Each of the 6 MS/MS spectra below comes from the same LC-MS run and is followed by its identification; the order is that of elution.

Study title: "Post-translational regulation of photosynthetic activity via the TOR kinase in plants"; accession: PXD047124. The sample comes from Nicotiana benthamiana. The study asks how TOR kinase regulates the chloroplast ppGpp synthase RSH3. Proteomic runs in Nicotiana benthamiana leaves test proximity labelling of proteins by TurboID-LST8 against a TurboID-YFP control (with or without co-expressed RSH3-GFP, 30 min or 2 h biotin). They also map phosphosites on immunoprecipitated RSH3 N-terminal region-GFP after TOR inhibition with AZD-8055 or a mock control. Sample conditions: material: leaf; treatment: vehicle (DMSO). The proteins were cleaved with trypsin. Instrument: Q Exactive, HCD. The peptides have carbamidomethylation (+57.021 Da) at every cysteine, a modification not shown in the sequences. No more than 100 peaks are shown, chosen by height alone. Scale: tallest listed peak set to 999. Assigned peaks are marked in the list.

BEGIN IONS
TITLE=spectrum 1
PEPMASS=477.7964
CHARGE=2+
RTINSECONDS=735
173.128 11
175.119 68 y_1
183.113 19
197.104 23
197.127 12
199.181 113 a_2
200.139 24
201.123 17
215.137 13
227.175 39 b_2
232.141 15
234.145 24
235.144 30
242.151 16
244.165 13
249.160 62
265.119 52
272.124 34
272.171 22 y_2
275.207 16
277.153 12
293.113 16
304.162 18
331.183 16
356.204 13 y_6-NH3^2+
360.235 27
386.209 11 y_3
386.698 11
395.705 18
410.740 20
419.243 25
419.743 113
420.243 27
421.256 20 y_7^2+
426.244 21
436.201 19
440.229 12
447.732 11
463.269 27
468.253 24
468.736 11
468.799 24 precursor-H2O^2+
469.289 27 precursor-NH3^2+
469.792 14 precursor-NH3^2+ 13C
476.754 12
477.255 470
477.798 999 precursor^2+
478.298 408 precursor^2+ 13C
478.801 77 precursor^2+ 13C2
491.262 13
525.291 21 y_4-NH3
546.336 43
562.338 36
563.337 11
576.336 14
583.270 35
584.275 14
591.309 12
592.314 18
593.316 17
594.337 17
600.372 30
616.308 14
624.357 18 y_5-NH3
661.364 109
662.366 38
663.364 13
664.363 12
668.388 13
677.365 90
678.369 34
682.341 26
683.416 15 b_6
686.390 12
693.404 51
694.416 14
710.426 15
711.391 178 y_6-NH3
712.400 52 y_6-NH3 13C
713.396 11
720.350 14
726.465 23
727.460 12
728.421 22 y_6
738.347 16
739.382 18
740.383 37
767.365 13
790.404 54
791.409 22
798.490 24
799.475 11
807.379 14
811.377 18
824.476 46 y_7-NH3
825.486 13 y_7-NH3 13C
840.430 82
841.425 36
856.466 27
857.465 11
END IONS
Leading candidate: LLSVRNPR, probability 0.95
Chemical formula: C41H75N15O11 | Explained intensity: 47% | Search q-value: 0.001

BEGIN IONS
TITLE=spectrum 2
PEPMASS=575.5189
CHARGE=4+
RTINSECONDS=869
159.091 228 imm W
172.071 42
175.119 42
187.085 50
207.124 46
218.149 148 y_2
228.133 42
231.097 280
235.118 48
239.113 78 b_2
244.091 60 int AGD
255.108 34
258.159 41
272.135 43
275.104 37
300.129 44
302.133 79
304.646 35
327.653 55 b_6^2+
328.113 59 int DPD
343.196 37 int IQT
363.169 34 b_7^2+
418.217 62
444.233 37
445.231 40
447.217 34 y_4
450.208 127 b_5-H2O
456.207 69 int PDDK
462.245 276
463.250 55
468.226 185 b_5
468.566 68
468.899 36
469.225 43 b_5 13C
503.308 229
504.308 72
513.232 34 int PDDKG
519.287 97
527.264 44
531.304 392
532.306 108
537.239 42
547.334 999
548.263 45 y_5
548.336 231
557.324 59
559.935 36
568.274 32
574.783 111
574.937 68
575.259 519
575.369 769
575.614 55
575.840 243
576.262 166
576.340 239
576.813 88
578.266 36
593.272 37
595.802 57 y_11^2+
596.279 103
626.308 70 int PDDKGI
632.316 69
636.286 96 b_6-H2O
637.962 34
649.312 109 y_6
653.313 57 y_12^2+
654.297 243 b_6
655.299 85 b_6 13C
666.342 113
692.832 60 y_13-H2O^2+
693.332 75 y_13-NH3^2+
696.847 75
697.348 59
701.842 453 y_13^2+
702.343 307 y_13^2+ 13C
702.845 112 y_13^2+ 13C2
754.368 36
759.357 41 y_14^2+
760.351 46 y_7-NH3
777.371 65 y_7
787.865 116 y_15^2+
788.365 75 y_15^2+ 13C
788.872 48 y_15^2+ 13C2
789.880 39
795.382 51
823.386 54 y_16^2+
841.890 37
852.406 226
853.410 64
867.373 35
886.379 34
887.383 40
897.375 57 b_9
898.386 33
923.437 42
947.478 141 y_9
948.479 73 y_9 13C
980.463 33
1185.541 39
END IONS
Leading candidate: HTAGTWAGDPDDKGIQTTNDAK, probability 0.99
Chemical formula: C96H147N29O37 | Explained intensity: 34% | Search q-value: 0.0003

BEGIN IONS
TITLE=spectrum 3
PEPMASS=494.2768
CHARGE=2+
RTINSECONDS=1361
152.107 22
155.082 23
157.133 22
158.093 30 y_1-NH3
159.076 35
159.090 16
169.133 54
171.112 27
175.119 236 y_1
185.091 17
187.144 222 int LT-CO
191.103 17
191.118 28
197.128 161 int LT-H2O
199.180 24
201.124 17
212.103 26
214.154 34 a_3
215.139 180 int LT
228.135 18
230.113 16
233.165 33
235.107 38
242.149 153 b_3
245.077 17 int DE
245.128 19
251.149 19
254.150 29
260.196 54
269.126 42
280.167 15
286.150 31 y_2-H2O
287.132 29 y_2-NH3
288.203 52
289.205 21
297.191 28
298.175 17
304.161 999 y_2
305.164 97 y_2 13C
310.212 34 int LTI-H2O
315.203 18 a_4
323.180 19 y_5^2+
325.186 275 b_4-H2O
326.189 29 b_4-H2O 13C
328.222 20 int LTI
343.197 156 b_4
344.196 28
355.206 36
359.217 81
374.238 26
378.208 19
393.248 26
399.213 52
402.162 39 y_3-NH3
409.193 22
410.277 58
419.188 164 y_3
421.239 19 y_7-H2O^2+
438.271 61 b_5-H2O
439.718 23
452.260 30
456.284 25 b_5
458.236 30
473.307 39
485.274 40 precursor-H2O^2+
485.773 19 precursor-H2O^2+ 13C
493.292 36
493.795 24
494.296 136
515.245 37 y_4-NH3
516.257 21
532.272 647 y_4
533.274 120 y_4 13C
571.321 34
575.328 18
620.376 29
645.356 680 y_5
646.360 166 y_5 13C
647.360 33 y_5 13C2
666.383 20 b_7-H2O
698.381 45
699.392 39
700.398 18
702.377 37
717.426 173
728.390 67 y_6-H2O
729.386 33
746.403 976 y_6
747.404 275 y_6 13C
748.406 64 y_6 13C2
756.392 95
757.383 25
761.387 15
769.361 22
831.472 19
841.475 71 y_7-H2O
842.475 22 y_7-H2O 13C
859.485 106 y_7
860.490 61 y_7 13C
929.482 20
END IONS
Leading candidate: GALTIIDER, probability 0.99
Chemical formula: C42H74N12O15 | Explained intensity: 76% | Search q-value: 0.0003

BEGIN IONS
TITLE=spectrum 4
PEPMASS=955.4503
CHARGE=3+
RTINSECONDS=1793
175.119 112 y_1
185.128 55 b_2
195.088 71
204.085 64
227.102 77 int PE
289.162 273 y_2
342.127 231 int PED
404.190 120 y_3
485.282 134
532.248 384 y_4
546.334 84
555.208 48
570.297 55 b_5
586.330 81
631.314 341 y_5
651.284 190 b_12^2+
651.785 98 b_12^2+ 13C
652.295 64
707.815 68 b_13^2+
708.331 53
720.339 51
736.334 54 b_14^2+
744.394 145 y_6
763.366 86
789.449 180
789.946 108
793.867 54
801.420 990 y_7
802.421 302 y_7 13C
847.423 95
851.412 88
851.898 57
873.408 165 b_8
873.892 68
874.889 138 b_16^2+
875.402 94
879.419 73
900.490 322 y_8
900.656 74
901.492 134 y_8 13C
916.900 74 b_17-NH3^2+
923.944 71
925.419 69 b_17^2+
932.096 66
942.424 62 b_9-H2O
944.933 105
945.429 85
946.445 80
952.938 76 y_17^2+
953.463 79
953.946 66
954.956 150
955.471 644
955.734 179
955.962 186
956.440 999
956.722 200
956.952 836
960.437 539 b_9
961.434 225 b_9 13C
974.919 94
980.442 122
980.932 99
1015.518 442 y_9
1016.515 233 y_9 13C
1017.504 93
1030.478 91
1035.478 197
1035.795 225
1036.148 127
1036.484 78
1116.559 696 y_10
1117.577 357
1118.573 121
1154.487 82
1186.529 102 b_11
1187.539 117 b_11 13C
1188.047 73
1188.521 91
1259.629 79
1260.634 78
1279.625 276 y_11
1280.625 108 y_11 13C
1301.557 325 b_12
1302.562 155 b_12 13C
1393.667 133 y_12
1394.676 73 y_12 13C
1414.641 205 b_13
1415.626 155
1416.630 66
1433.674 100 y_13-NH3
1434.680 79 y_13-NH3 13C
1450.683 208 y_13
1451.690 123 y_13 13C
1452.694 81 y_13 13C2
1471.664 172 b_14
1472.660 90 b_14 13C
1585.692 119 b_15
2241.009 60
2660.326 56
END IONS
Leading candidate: LADNRESSSPEDLGNYTDVGLVQDNR, probability 0.99
Chemical formula: C117H186N36O48 | Explained intensity: 54% | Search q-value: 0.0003

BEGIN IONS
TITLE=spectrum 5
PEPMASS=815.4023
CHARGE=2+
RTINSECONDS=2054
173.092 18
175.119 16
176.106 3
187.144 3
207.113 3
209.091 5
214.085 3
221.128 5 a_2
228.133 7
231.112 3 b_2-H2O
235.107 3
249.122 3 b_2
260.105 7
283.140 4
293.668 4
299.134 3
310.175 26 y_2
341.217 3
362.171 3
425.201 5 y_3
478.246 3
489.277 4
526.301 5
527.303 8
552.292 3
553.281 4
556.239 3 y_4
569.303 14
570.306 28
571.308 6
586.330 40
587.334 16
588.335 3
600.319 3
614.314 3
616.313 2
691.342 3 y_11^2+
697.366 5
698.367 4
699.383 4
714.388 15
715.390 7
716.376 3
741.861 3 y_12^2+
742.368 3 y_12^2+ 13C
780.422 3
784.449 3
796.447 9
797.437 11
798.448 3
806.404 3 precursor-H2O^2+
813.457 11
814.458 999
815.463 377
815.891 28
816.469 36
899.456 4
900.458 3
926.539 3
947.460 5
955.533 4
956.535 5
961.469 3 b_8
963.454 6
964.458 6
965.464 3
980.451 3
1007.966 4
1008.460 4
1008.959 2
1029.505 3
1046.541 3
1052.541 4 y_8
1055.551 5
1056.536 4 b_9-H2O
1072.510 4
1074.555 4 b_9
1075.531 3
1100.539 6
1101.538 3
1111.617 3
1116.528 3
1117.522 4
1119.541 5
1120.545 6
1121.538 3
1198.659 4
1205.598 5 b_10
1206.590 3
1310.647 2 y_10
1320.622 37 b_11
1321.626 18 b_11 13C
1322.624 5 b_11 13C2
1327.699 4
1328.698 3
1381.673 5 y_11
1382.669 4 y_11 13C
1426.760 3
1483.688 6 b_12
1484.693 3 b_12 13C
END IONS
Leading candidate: FTAEELRNIMDYK, probability 0.99
Chemical formula: C72H112N18O23S | Explained intensity: 8% | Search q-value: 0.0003

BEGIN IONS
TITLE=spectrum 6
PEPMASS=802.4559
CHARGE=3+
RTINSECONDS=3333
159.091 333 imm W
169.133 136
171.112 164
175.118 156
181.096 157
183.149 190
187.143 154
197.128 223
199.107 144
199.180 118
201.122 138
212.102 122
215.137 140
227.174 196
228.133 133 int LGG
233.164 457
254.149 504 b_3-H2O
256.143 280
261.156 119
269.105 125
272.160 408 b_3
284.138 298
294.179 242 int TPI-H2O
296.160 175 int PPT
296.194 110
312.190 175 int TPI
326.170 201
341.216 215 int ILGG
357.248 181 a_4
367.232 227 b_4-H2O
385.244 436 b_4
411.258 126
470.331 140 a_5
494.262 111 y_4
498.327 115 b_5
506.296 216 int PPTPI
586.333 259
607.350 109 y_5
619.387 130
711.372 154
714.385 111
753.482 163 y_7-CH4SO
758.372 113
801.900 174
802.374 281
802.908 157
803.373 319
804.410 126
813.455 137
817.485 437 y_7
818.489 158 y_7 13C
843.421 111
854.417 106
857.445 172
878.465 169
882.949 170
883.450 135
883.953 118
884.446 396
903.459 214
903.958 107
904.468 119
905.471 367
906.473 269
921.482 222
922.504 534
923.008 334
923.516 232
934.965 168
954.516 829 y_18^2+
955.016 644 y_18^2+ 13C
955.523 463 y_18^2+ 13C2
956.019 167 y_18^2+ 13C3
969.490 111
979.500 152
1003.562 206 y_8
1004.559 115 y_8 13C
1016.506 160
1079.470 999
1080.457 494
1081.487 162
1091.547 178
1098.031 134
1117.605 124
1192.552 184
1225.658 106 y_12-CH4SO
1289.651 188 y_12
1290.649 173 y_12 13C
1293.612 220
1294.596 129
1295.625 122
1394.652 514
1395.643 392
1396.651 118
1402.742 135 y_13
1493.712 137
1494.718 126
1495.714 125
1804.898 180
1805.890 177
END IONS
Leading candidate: ASLLLPPTPILGGGDWPLLM(ox)VTK, probability 0.99
Chemical formula: C113H185N25O30S | Explained intensity: 34% | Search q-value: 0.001